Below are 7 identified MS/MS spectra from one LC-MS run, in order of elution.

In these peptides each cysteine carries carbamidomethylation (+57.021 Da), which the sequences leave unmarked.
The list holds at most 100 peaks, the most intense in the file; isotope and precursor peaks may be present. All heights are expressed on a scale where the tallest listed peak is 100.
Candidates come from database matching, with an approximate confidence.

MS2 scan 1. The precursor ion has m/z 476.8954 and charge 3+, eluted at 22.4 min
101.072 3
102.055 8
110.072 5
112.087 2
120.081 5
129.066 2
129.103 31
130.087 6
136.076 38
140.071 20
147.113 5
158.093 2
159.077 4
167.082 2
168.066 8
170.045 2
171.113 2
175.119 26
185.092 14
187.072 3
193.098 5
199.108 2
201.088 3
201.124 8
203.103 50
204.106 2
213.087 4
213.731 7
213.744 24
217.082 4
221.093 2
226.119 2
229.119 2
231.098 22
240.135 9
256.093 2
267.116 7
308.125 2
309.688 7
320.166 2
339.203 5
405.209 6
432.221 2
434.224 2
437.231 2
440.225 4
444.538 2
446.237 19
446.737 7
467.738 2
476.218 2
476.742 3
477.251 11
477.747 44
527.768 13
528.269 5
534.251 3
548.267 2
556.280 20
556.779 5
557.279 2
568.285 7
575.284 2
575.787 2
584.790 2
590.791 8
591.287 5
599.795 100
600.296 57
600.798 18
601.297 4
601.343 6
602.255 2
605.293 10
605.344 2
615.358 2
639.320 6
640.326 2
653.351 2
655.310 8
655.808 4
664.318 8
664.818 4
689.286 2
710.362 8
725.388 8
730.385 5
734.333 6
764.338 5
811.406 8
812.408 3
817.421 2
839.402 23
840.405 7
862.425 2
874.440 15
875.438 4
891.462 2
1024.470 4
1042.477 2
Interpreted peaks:
175.119,y1
309.688,y5 2+
891.462,y8
446.237,y8 2+
527.768,y9 2+
556.280,y10 2+
599.795,y11 2+
664.318,y12 2+
231.098,b2
158.093,y1-NH3
601.343,y5-NH3
730.385,y6-NH3
817.421,y7-NH3
874.440,y8-NH3
437.231,y8-H2O 2+
590.791,y11-H2O 2+
655.310,y12-H2O 2+
213.087,b2-H2O
203.103,a2
193.098,int. GY-CO
201.124,int. SL
217.082,int. ES
221.093,int. GY
308.125,int. SGY
102.055,immonium E
112.087,immonium R-NH3
136.076,immonium Y
204.106,a2 13C
446.737,y8 2+ 13C
528.269,y9 2+ 13C
556.779,y10 2+ 13C
557.279,y10 2+ 13C2
591.287,y11-H2O 2+ 13C
600.296,y11 2+ 13C
600.798,y11 2+ 13C2
601.297,y11 2+ 13C3
655.808,y12-H2O 2+ 13C
664.818,y12 2+ 13C
875.438,y8-NH3 13C
Suggested sequence: TESGYGSESSLRR (prob. 99%)
PTMs: none
Theoretical neutral mass: 1427.6641 Da
Error: +0.2 ppm
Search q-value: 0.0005
Organism: Homo sapiens

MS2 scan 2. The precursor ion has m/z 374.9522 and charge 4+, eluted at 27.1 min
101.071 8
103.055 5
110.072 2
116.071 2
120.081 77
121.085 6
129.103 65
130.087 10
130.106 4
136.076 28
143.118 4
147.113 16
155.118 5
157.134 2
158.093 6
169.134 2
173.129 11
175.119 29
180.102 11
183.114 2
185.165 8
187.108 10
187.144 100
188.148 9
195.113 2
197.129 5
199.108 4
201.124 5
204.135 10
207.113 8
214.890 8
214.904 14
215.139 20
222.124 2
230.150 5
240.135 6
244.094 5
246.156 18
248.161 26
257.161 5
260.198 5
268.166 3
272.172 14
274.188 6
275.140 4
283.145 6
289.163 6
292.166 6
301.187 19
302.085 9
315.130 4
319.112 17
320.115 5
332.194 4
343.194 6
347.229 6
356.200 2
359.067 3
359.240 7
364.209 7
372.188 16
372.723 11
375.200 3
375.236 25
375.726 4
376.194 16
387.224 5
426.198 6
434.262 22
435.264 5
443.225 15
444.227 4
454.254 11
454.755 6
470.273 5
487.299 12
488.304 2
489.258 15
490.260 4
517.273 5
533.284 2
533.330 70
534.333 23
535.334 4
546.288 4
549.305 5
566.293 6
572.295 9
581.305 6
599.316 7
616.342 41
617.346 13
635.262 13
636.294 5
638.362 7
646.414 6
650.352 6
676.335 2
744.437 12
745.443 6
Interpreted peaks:
175.119,y1
246.156,y2
359.240,y3
487.299,y4
616.342,y5
744.437,y6
372.723,y6 2+
454.254,y7 2+
257.161,b2
372.188,b3
443.225,b4
158.093,y1-NH3
470.273,y4-NH3
599.316,y5-NH3
364.209,y6-NH3 2+
676.335,y11-NH3 2+
240.135,b2-NH3
426.198,b4-NH3
315.130,int. QDA
101.071,immonium Q
120.081,immonium F
136.076,immonium Y
121.085,immonium F 13C
444.227,b4 13C
454.755,y7 2+ 13C
488.304,y4 13C
617.346,y5 13C
745.443,y6 13C
Suggested sequence: KQDAFYKEQLAR (prob. 99%)
PTMs: none
Theoretical neutral mass: 1495.7783 Da
Error: +0.9 ppm
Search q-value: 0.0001
Organism: Homo sapiens

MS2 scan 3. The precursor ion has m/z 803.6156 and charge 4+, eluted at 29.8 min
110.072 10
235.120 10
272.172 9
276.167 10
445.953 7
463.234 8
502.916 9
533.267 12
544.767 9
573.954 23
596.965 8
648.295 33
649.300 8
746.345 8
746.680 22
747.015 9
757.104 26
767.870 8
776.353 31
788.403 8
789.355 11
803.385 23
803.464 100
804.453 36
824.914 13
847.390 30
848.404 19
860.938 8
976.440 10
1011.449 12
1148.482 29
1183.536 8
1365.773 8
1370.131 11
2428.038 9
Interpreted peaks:
276.167,y2
533.267,y4
648.295,y5
776.353,y6
847.390,y7
976.440,y8
1148.482,y10
788.403,b7
463.234,b8 2+
544.767,b9 2+
767.870,b13 2+
110.072,immonium H
649.300,y5 13C
Suggested sequence: NRPGLSYHYAHTHLASEEGDEAQDQETR (prob. 90%)
PTMs: none
Theoretical neutral mass: 3210.4351 Da
Error: -0.6 ppm
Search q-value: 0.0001
Organism: Homo sapiens

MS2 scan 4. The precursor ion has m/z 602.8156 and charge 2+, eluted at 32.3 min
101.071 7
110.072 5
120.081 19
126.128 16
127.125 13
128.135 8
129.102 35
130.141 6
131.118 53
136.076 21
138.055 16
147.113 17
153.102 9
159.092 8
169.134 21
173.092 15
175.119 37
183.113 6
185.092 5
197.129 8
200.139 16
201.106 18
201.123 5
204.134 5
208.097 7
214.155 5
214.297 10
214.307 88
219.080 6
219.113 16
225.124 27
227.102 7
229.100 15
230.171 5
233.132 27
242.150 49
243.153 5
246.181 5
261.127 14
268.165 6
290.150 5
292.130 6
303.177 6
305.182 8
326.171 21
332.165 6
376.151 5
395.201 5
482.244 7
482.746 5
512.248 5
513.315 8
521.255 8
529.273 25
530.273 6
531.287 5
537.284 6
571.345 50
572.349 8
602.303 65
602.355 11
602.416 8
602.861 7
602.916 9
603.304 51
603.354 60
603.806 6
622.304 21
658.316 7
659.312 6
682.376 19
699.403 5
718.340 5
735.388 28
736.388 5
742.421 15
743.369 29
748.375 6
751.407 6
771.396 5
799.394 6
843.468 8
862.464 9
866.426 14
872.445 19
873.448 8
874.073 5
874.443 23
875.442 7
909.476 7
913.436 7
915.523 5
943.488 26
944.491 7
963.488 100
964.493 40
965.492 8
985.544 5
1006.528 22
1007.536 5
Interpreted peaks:
147.113,y1
204.134,y2
305.182,y3
521.255,y5
622.304,y6
735.388,y7
866.426,y8
963.488,y9
482.244,y9 2+
242.150,b2
129.102,y1-H2O
225.124,b2-NH3
214.155,a2
101.071,immonium Q
243.153,b2 13C
482.746,y9 2+ 13C
736.388,y7 13C
964.493,y9 13C
965.492,y9 13C2
Suggested sequence: LQPMITSETGK (prob. 99%)
PTMs: none
Theoretical neutral mass: 1203.6169 Da
Error: -0.2 ppm
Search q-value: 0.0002
Looks chimeric with: FAAATGATPIAGR, 2+, precursor 602.33. Ions: y1 175.119, b2 219.113, b3 290.150, y3 303.177, y5 513.315, y8 742.421, y9 843.468, y11 985.544

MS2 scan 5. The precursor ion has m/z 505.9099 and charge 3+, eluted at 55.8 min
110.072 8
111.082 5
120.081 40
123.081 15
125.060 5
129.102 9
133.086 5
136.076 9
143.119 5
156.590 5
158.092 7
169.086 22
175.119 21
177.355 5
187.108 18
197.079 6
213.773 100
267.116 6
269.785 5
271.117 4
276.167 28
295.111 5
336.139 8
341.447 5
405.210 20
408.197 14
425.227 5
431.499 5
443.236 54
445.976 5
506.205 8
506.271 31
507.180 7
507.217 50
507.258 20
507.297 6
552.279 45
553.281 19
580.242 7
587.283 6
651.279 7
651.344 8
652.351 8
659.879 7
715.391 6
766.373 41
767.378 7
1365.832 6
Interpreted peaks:
175.119,y1
276.167,y2
405.210,y3
552.279,y4
651.344,y5
766.373,y6
295.111,b2
408.197,b3
580.242,b5
651.279,b6
158.092,y1-NH3
587.283,b6-CH4SO
267.116,a2
120.081,immonium F
553.281,y4 13C
767.378,y6 13C
Suggested sequence: M[+15.9949]FLGDAVDVFETR (prob. 99%)
PTMs: oxidation on M1
Theoretical neutral mass: 1514.7075 Da
Error: +0.2 ppm
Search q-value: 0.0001
Organism: Homo sapiens

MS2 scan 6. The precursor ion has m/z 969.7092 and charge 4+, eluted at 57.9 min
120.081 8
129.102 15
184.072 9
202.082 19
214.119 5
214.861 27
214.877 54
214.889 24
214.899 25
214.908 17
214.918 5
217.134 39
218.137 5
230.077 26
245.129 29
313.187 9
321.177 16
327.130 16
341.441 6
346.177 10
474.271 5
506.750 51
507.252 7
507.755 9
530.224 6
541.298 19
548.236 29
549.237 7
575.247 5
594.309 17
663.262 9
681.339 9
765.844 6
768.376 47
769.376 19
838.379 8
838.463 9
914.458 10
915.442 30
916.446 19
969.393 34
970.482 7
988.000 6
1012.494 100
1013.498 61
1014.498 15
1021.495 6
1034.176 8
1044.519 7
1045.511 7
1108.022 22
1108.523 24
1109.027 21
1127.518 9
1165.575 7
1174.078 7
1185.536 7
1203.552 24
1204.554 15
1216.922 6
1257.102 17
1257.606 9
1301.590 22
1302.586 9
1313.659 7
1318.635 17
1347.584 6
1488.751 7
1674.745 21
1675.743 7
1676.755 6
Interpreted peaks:
321.177,y3
594.309,y6
681.339,y7
768.376,y8
915.442,y9
1012.494,y10
506.750,y10 2+
1127.518,y11
1301.590,y13
1674.745,y16
1108.022,y21 2+
230.077,b2
327.130,b3
575.247,b5
129.102,y1-H2O
1347.584,b12-NH3
765.844,b14-H2O 2+
202.082,a2
217.134,int. PF-CO
245.129,int. PF
313.187,int. PSK
346.177,int. PFT
474.271,int. PFTK
541.298,int. PSKLD
548.236,int. PFTSD
663.262,int. PFESSD
120.081,immonium F
218.137,int. PF-CO 13C
507.252,y10 2+ 13C
507.755,y10 2+ 13C2
549.237,int. PFTSD 13C
769.376,y8 13C
916.446,y9 13C
1013.498,y10 13C
1014.498,y10 13C2
1108.523,y21 2+ 13C
1109.027,y21 2+ 13C2
1302.586,y13 13C
1675.743,y16 13C
1676.755,y16 13C2
Suggested sequence: NDPFTSDPFTKNPSLPSKLDPFESSDPFSSSSVSSK (prob. 90%)
PTMs: none
Theoretical neutral mass: 3874.8061 Da
Error: +0.4 ppm
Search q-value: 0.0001
Organism: Homo sapiens

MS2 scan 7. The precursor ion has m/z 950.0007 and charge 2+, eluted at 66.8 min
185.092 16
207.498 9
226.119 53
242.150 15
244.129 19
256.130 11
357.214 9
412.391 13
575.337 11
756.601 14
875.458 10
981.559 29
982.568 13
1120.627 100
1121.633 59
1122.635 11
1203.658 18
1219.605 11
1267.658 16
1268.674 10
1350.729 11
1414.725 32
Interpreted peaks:
575.337,y5
1120.627,y10
1267.658,y11
1414.725,y12
244.129,b3
357.214,b4
1203.658,y11-CH4SO
1350.729,y12-CH4SO
226.119,b3-H2O
242.150,int. LQ
1121.633,y10 13C
1122.635,y10 13C2
Suggested sequence: GSVLQFM[+15.9949]PFTTVSELVK (prob. 90%)
PTMs: oxidation on M7
Theoretical neutral mass: 1897.9859 Da
Error: +0.5 ppm
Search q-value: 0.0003
Organism: Homo sapiens

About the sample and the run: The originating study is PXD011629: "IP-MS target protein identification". Monoclonal antibodies were used to immunoprecipitate their target proteins from cell culture extracts, maize or zebrafish tissue lysates. The specific bands, identified by comparison with a negative antibody control on SDS-PAGE and Western blot, were excised and analysed by LC-MS/MS to identify the antigen. Antibody cross-linked to CNBr-activated Sepharose 4B, pull-down from membrane or nuclear extracts; target band excised from Coomassie-stained SDS-PAGE, in-gel digested; LC-MS/MS on Q Exactive or LTQ Orbitrap Velos. Recorded for this sample: material: SDS-PAGE gel band of immunoprecipitate; treatment: immunoprecipitation with monoclonal antibody; extract: antibody pull-down, in-gel digest. The proteins underwent trypsin digestion. Tandem mass spectra were obtained by HCD.